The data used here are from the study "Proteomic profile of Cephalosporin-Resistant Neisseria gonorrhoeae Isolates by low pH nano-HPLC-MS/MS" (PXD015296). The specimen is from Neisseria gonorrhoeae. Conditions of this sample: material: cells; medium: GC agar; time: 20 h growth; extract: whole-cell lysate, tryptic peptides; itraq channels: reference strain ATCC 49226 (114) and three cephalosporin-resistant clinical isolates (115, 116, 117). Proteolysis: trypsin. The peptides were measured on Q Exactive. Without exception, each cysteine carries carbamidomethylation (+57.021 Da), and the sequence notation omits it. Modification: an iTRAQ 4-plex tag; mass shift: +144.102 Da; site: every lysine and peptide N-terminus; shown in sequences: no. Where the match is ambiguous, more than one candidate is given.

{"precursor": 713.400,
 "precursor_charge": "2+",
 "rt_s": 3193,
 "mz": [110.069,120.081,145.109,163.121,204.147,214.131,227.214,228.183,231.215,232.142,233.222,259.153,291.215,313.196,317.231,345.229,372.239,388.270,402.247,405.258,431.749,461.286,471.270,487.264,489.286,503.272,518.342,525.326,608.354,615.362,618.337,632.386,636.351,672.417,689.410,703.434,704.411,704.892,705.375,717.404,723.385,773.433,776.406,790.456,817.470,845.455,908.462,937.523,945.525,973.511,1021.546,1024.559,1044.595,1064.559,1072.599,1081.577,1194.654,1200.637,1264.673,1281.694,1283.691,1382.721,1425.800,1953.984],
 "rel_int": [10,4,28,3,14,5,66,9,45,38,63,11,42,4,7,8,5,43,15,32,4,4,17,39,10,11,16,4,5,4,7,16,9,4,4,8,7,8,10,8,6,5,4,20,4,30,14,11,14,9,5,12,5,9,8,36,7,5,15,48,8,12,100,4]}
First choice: SIGSFSANLNK
ID confidence: 0.99
Other contenders: none in contention
PTMs: only the fixed ones | Chemical formula: C57[13C]6H104N16[15N]2O19 | Matched intensity: 50% | Cleavages seen: 10 of 10 | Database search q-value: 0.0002 | Source protein: Glutaredoxin (grxB, A0A1D3FCT4) | Observed mass: 1424.785 Da
Assigned peaks: 120.081 is immonium F, 145.109 is intact tag, 204.147 is a1, 232.142 is b1, 291.215 is y1, 317.231 is a2, 345.229 is b2, 402.247 is b3, 405.258 is y2, 461.286 is a4, 471.270 is b4-H2O, 489.286 is b4, 518.342 is y3, 608.354 is a5, 615.362 is y4-NH3, 618.337 is b5-H2O, 632.386 is y4, 636.351 is b5, 704.892 is precursor-NH3^2, 705.375 is b6-H2O, 723.385 is b6, 773.433 is y6-NH3, 776.406 is b7-H2O, 790.456 is y6, 908.462 is b8, 937.523 is y7, 1021.546 is b9, 1024.559 is y8, 1064.559 is y9-NH3, 1081.577 is y9, 1194.654 is y10, 1425.800 is precursor